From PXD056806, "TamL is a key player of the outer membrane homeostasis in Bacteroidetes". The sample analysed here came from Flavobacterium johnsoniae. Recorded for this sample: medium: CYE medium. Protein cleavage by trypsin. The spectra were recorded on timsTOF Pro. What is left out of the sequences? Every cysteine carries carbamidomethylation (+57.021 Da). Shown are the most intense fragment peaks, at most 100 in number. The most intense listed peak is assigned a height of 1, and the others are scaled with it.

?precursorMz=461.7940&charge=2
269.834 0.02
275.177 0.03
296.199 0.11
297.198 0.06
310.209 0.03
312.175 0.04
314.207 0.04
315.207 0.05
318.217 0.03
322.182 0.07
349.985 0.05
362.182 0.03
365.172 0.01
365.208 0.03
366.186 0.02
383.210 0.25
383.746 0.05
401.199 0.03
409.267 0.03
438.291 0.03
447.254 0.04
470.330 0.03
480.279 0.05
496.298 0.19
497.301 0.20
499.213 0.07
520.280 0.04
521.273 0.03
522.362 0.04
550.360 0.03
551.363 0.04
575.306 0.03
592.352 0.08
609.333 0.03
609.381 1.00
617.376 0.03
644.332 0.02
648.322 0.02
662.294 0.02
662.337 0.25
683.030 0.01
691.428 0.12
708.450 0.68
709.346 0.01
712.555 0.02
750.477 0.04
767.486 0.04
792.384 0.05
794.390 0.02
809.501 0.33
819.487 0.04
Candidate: ITVLIAHR
Posterior probability: 0.99
Modified residues: none | Molecular formula: C42H75N13O10 | Theoretical neutral mass: 921.5760 Da | Error: -2.7 ppm | Explained intensity: 63% | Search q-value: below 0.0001 | Measured neutral mass: 921.573 Da | Order not fixed by the main ion series: H7-R8
Fragment assignments: 312.18 is y2; 383.21 is y3; 496.30 is y4; 609.38 is y5; 708.45 is y6; 809.50 is y7; 314.21 is b3; 366.19 is y3-NH3; 592.35 is y5-NH3; 691.43 is y6-NH3; 296.20 is b3-H2O; 522.36 is b5-H2O